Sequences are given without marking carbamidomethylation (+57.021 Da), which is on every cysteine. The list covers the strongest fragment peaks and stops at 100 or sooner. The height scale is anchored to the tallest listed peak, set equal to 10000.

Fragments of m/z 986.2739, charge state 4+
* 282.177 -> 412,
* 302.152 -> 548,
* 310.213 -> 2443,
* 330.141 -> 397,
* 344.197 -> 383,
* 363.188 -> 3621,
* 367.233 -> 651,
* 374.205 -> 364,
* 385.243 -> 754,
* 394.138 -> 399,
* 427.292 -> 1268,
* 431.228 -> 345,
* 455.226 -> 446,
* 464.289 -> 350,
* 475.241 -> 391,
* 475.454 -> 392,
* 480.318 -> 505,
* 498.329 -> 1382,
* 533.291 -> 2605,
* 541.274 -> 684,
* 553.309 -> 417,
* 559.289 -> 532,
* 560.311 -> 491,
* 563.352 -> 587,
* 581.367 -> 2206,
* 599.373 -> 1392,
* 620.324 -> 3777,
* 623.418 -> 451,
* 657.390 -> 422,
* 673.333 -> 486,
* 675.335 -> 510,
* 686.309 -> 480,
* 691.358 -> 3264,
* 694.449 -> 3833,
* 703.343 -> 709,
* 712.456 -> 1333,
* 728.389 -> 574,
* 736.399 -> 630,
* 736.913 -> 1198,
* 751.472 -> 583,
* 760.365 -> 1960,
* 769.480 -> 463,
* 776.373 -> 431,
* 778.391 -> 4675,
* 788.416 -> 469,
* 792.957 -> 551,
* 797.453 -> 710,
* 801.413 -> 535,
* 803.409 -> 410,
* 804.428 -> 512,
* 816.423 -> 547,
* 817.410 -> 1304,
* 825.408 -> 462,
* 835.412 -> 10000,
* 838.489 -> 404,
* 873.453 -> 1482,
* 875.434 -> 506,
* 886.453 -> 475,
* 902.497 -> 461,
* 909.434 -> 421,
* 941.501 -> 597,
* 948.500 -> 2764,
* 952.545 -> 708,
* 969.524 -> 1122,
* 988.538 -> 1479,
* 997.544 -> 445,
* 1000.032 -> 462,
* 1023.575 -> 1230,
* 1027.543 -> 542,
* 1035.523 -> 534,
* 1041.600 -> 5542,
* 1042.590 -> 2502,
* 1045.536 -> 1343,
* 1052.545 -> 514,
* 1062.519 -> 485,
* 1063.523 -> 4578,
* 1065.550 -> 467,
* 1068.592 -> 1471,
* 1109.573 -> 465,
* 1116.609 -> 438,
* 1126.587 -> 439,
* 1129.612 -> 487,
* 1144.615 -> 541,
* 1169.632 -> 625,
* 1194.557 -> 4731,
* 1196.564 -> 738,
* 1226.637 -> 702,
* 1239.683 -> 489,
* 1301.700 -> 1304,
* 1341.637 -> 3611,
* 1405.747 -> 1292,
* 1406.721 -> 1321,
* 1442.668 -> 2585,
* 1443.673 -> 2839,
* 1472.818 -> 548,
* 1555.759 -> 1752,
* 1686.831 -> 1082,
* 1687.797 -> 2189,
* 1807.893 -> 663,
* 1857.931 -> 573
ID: LTLVATIGSNAPYIGLLGTVMGIMLTFMDLGSASGIDTK
How sure: very strong
Competing matches: nothing close
Modified residues: none; Theoretical neutral mass: 3941.0604 Da; Intensity explained: 64%; Bonds covered: 20 of 38; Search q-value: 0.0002; Order not shown by the fragments: L1-V4, S9-A11, P12-Y13, I14-I23, G35-I36, D37-K39
Peak assignments:
- 835.412: y9+
- 1041.600: b11+
- 1194.557: y12+
- 778.391: y8+
- 1063.523: y11+
- 694.449: b7-H2O+
- 620.324: y6+
- 363.188: y3+
- 1341.637: y13+
- 691.358: y7+
- 1443.673: y14+ M+1
- 948.500: y10+
- 533.291: y5+
- 1442.668: y14+
- 310.213: b3-H2O+
- 581.367: b6-H2O+
- 1555.759: y15+
- 599.373: b6+
- 498.329: b5+
- 712.456: b7+
- 817.410: y9-H2O+
- 1301.700: b13+
- 427.292: b4+
- 1023.575: b11-H2O+
- 1686.831: y16+
- 385.243: int. TLVA
- 952.545: b10-H2O+
- 751.472: b8-H2O+
- 302.152: y6-NH3++
- 480.318: b5-H2O+
- 769.480: b8+
- 838.489: b9-H2O+
- 330.141: int. GSNA
- 374.205: int. PYI
- 431.228: int. PYIG

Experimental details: Sample conditions: organism: Helicobacter pylori. The protease used was trypsin.